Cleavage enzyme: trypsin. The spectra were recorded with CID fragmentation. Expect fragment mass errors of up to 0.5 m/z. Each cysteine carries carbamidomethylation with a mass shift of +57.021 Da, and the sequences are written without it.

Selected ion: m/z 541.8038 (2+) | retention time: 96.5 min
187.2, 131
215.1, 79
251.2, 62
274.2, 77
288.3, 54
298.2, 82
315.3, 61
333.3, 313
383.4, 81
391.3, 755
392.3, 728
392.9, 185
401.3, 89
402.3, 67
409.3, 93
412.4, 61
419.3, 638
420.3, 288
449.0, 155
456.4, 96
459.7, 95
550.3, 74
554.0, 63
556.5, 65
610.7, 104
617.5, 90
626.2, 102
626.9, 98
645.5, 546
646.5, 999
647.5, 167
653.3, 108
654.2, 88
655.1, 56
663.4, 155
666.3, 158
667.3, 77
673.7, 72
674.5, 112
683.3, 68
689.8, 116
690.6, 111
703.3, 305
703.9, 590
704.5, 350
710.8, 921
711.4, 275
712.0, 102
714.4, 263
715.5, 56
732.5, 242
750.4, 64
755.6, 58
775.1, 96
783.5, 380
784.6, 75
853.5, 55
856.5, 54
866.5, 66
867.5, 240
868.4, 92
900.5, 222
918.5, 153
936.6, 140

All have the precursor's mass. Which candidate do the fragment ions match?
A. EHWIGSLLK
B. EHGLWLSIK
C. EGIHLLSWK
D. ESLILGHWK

C, EGIHLLSWK.

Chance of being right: 0.99
Peak identities:
  187.2 b2
  333.3 y2
  419.3 b4-H2O
  420.3 y3
  449.0 y7++
  550.3 b5
  645.5 b6-H2O
  646.5 y5
  647.5 y5 13C
  663.4 b6
  732.5 b7-H2O
  750.4 b7
  783.5 y6
  784.6 y6 13C
  918.5 b8-H2O
  936.6 b8